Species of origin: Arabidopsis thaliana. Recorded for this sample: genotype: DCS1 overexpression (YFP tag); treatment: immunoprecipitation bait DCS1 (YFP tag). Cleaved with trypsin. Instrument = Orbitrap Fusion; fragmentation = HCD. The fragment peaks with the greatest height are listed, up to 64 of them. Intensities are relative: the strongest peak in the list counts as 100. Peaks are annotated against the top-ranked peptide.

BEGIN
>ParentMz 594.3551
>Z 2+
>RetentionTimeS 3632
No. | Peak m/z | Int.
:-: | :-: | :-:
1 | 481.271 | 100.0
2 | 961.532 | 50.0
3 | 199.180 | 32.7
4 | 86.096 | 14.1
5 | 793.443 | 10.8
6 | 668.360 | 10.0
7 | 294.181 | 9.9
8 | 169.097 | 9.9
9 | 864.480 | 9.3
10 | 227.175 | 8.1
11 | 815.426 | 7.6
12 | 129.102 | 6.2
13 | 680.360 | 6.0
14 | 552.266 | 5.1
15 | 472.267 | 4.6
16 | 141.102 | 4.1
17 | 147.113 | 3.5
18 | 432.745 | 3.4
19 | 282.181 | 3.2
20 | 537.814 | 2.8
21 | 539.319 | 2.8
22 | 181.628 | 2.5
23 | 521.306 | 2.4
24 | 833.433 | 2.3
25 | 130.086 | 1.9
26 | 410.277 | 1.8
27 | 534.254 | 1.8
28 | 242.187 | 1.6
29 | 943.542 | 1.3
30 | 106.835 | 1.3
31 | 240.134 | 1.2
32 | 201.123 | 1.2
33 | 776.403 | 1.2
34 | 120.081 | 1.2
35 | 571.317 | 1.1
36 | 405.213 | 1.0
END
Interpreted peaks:
* 481.271 = y8^2
* 961.532 = y8
* 199.180 = a2
* 86.096 = imm. L/I
* 793.443 = y6
* 668.360 = internal-PALKEE
* 294.181 = y2
* 169.097 = internal-PA
* 864.480 = y7
* 227.175 = b2
* 129.102 = y1-18
* 680.360 = y5
* 552.266 = y4
* 472.267 = y8-18^2
* 141.102 = internal-PA-28
* 147.113 = y1
* 432.745 = y7^2
* 282.181 = internal-IPA
* 537.814 = y9^2
* 539.319 = internal-PALKE
* 521.306 = b9^2
* 130.086 = y1-17
* 410.277 = internal-PALK
* 534.254 = y4-18
* 242.187 = internal-LK
* 120.081 = imm. F
* 405.213 = y3-18
Sequence: IIPALKEEFK - 0.99
Modified residues: none
Formula: C57H94N12O15
Calculated monoisotopic mass: 1186.6962 Da
Precursor error: -0.4 ppm
Explained intensity: 94%
Backbone bonds with an ion: 8 of 9
Taxon: Arabidopsis thaliana
Observed mass: 1186.696 Da